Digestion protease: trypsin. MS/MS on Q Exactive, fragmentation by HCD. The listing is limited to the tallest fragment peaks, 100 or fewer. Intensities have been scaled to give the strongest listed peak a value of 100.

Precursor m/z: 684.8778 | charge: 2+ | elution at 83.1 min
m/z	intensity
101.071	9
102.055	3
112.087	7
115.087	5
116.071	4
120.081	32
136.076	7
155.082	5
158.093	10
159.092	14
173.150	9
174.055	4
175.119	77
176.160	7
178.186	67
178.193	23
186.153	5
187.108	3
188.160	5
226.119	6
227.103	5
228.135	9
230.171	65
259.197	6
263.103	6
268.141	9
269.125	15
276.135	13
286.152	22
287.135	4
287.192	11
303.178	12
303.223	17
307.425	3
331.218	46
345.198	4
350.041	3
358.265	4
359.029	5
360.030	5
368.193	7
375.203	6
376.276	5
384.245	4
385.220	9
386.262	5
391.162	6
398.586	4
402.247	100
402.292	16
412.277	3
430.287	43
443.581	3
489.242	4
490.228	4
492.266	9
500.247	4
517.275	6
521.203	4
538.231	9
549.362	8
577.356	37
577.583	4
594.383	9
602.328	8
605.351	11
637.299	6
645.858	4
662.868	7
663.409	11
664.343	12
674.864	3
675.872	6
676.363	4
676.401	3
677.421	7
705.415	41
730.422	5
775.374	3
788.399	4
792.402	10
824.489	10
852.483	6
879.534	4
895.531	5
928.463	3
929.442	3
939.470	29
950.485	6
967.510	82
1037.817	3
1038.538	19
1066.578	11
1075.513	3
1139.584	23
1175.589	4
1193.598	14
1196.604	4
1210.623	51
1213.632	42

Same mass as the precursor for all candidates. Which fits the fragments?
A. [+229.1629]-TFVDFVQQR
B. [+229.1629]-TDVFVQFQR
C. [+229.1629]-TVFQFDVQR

Option C: [+229.1629]-TVFQFDVQR. The b and y ion matches total 7 for A, 5 for B and 15 for C.

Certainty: very high, 99%
Fragment matches:
ion	m/z
y3	402.247
b6	967.510
y1	175.119
tag ion	230.171
b1	331.218
b2	430.287
b4	705.415
b3	577.356
imm(F)	120.081
y7	939.470
y2-17	286.152
y8	1038.538
a1	303.223
a2	402.292
internal FQ	276.135
y5	664.343
y2	303.178
b7	1066.578
y1-17	158.093
y6	792.402
a5	824.489
internal VQ	228.135
internal FQFD	538.231
imm(Q)	101.071
y3-17	385.220
a3	549.362
a4	677.421
imm(R-17)	112.087
internal FD	263.103
internal VFQ	375.203
internal QFD	391.162
b5	852.483
parent-18(2+)	675.872
y4	517.275
b6-17	950.485
y4-17	500.247
parent-17(2+)	676.363
internal QFDV	490.228
b2-18	412.277
y6-17	775.374